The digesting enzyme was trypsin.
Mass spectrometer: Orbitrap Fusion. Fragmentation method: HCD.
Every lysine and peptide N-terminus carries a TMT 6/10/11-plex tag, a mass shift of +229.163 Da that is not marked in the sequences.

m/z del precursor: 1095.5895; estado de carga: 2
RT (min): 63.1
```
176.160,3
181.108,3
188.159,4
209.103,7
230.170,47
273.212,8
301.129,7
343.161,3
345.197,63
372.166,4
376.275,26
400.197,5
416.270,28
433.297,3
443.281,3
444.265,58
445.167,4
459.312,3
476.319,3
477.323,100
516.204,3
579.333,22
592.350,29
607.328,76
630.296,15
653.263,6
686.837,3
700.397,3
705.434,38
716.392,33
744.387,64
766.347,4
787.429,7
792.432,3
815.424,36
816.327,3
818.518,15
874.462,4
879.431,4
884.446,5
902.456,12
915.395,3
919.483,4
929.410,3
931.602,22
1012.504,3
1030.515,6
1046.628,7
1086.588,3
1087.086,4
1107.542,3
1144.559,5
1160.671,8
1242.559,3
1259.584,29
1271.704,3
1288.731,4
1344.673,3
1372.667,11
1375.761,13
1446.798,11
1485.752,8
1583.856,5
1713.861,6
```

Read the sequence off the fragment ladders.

At charge 2+, a precursor m/z of 1095.5895 gives a neutral mass of 2189.164 Da.

The y series is read from the C-terminus and starts from water plus a proton (19.018):
y1 376.275: +357.257 = K(+229.16)
y2 477.323: +101.048 = T
y3 592.350: +115.027 = D
y4 705.434: +113.084 = L/I
y5 818.518: +113.084 = L/I
y6 931.602: +113.084 = L/I
y7 1046.628: +115.026 = D
y8 1160.671: +114.043 = N
y9 1288.731: +128.060 = Q
y10 1375.761: +87.030 = S
y11 1446.798: +71.037 = A
y12 1583.856: +137.058 = H
Remaining mass between the last y ion and MH+: 606.32 = an unresolved gap

b-ion ladder, read starting at the N-terminus, from a single proton (1.007):
b1 345.197: +344.190 = D with the terminal +229.16
b2 444.265: +99.068 = V
b3 607.328: +163.063 = Y
b4 744.387: +137.059 = H
b5 815.424: +71.037 = A
b6 902.456: +87.032 = S
b7 1030.515: +128.059 = Q
b8 1144.559: +114.044 = N
b9 1259.584: +115.025 = D
b10 1372.667: +113.083 = L/I
b11 1485.752: +113.085 = L/I
b13 1713.861: +228.109 = perhaps D + L/I, or E + V, or M + P (order unknown)
Gap between the last b ion and the whole peptide (MH+, less water): 458.30 = perhaps K(+229.16) + T (order unknown)

We match the spectrum to DVYHASQNDLILDTK, calculated mass 2189.173 Da. The steps do not tell L from I, so the letters chosen there are not shown by the ladders.

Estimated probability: 99%
Matched peaks:
181.108,internal-HA-CO
209.103,internal-HA
230.170,tag ion
301.129,internal-YH
343.161,internal-NDL
345.197,b1
372.166,internal-YHA
376.275,y1
400.197,internal-VYH
416.270,a2
444.265,b2
445.167,internal-SQND
459.312,y2-H2O
477.323,y2
579.333,a3
592.350,y3
607.328,b3
630.296,b9 2+
686.837,b10 2+
705.434,y4
716.392,a4
744.387,b4
787.429,a5
792.432,y12 2+
815.424,b5
818.518,y5
874.462,a6
884.446,b6-H2O
902.456,b6
931.602,y6
1012.504,b7-H2O
1030.515,b7
1046.628,y7
1086.588,precursor-H2O 2+
1087.086,precursor-NH3 2+
1144.559,b8
1160.671,y8
1242.559,b9-NH3
1259.584,b9
1271.704,y9-NH3
1288.731,y9
1344.673,a10
1372.667,b10
1375.761,y10
1446.798,y11
1485.752,b11
1583.856,y12
1713.861,b13